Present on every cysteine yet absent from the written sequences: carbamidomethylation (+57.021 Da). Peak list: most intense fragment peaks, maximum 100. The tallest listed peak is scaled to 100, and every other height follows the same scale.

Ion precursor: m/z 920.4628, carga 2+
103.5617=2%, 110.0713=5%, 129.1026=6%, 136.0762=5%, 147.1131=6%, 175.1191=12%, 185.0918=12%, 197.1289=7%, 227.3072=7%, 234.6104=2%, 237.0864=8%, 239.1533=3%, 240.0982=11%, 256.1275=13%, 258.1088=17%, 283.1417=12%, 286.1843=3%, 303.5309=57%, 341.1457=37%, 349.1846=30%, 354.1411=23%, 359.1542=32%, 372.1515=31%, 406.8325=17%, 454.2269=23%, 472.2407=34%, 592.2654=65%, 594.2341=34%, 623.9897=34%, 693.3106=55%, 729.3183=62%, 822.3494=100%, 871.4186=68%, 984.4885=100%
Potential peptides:
* [+27.9949]-TQTLDGVIIAAHGADSSR - probable
Modified residues: formylation on the N-terminus
Calculated monoisotopic mass: 1838.9123 Da
Precursor mass error: -0.7 ppm
Cleavages seen: 9 of 17
Source protein: Uncharacterized protein (CHLRE_17g734450v5, A8IW44)
Species: Chlamydomonas reinhardtii
Interpreted peaks: 175.1191 y(1) +R | 349.1846 y(3) +SS | 592.2654 y(6) +GAD | 729.3183 y(7) +H | 871.4186 y(9) +AA | 984.4885 y(10) +I | 258.1088 b(2) +[+27.9949]-TQ | 359.1542 b(3) +T | 472.2407 b(4) +L | 240.0982 b(2)-H2O | 341.1457 b(3)-H2O | 454.2269 b(4)-H2O | 110.0713 Imm-H

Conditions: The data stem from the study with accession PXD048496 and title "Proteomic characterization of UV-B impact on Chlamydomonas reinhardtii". The material is from Chlamydomonas reinhardtii. Sample conditions: material: cells, membrane-enriched pellet; treatment: control (UV-B blocked); time: 16 h; medium: High Salt Medium. Proteins were proteolysed with trypsin. Instrument used: Q Exactive HF.